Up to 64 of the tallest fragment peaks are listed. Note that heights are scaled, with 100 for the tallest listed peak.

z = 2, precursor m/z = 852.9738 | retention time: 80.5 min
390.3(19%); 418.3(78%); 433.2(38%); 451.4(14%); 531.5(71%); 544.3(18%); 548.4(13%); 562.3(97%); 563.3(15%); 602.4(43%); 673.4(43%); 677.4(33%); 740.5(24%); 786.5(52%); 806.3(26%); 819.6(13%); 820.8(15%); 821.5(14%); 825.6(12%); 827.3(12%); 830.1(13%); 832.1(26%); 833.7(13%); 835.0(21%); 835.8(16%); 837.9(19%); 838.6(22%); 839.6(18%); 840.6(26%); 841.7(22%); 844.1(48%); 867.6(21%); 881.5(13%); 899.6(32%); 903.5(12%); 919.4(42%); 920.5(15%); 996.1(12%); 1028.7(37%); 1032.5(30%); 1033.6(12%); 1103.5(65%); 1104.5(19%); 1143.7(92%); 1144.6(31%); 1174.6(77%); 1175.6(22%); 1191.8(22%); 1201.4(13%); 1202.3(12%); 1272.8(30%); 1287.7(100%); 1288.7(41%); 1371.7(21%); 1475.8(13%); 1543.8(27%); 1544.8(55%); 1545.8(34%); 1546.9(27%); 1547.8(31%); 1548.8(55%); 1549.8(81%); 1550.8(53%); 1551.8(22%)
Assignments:
mz,ion
433.2,y5+
562.3,y6+
677.4,y7+
806.3,y8+
919.4,y9+
1032.5,y10+
1103.5,y11+
1174.6,y12+
1287.7,y13+
418.3,b1+
531.5,b2+
602.4,b3+
673.4,b4+
786.5,b5+
899.6,b6+
1028.7,b7+
1143.7,b8+
1272.8,b9+
544.3,y6-H2O+
451.4,y9-H2O++
390.3,a1+
844.1,p-H2O++
563.3,y6+ isotope
920.5,y9+ isotope
1033.6,y10+ isotope
1104.5,y11+ isotope
1144.6,b8+ isotope
1175.6,y12+ isotope
1288.7,y13+ isotope
What it could be:
#1 [+304.2071]-LLAALLEDEGGSGR (0.99)
Modified residues: a TMTpro tag on the N-terminus; Calculated mass: 1703.9379 Da; Share of listed intensity explained: 60%; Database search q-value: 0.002; From protein: Talin-1 (TLN1, Q9Y490); Location: 593-606; Taxon: Homo sapiens; Neutral mass: 1703.933 Da; Order not fixed by the main ion series: G10-R14

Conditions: Source organism: Homo sapiens. Experimental condition: strain: HEK293T; material: cultured cells; extract: AHA-labelled newly synthesized proteins, streptavidin enrichment. The proteins underwent trypsin digestion. The instrument was Orbitrap Fusion Lumos, and the fragmentation method was CID. The fragment scans are low resolution (about ±0.5 m/z).